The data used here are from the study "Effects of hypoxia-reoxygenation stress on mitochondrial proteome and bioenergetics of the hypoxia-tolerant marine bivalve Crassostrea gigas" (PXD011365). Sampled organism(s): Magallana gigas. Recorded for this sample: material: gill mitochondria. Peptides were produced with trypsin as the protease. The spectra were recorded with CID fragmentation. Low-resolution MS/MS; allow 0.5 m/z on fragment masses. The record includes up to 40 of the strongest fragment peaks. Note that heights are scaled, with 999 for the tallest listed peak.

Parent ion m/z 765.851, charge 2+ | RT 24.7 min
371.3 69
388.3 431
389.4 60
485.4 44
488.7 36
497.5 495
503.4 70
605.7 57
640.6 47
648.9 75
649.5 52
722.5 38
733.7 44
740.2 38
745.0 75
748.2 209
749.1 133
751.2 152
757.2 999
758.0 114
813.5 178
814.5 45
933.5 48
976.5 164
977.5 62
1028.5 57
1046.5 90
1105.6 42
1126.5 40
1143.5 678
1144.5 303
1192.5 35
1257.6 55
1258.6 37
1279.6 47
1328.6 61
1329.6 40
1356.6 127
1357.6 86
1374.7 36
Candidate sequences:
1) SFSSEYGNRDNVR (prob. 0.99)
Mods: none | Elemental formula: C63H95N21O24 | Share of listed intensity explained: 79% | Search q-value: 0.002 | Measured neutral mass: 1529.687 Da | Residues whose order the peaks leave open: S3-E5, Y6-R9
Labelled peaks:
y3-NH3 371.3
y3 388.3
y3 iso1 389.4
y4-H2O 485.4
y8++ 497.5
y4 503.4
y11++ 648.9
y12++ 722.5
precursor-H2O++ 757.2
y7-NH3 813.5
y7-NH3 iso1 814.5
y8-NH3 976.5
y8-NH3 iso1 977.5
b9 1028.5
y9-NH3 1105.6
b10-NH3 1126.5
b10 1143.5
b10 iso1 1144.5
y10-NH3 1192.5
b11 1257.6
b11 iso1 1258.6
y11-NH3 1279.6
a12 1328.6
b12 1356.6
b12 iso1 1357.6